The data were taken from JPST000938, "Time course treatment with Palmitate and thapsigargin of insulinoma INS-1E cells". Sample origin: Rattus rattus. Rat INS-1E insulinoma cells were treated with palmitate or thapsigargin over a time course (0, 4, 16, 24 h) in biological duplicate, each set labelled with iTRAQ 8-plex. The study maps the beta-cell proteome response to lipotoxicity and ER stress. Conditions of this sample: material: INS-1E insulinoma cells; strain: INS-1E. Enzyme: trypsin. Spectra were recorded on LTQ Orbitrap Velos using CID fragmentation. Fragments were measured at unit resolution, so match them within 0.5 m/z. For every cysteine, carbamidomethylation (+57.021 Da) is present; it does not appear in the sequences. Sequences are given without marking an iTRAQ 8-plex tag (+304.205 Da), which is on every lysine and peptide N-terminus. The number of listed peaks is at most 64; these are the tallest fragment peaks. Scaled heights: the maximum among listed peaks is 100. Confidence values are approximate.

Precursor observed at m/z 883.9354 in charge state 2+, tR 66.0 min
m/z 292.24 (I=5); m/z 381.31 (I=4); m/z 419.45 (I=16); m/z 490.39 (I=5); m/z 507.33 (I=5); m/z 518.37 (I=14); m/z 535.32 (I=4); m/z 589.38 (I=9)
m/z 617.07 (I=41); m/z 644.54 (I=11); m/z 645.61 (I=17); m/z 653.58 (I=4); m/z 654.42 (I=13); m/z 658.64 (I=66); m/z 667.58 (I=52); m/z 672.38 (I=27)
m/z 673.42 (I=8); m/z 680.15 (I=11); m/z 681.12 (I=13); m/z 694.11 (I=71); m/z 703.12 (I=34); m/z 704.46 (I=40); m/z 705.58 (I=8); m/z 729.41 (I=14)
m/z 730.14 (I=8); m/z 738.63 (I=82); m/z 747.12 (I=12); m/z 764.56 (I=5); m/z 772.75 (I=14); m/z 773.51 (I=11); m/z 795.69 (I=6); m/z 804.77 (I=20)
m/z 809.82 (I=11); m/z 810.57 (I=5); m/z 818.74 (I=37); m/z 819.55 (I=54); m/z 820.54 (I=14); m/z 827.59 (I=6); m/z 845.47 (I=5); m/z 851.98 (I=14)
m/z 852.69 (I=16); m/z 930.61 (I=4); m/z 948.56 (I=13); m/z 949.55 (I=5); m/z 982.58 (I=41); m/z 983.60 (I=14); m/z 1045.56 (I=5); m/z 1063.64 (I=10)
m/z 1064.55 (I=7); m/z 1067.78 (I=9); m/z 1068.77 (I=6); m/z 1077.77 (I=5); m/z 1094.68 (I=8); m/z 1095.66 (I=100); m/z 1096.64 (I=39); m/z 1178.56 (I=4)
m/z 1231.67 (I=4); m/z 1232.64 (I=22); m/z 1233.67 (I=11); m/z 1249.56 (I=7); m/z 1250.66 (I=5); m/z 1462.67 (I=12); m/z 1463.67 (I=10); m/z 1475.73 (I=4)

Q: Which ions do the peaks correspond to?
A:
ion	m/z
y2	292.24
b1	419.45
a2	490.39
b2	518.37
y5	535.32
b3	589.38
b8^2	617.07
y6-18	654.42
b9^2	667.58
y6	672.38
y6 iso1	673.42
b10^2	703.12
b4	704.46
b4 iso1	705.58
b11^2	738.63
b12^2	818.74
b5	819.55
b5 iso1	820.54
y8-18	930.61
y8	948.56
y8 iso1	949.55
b6	982.58
b6 iso1	983.60
y9-18	1045.56
y9	1063.64
y9 iso1	1064.55
b7-18	1077.77
b7	1095.66
b7 iso1	1096.64
y10	1178.56
y11-18	1231.67
b8	1232.64
b8 iso1	1233.67
y11	1249.56
y11 iso1	1250.66
b11	1475.73

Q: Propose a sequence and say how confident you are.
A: {"NVADDYIHTAACL": "99%"}

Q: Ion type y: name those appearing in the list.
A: y2, y5, y6, y8, y9, y10 and y11.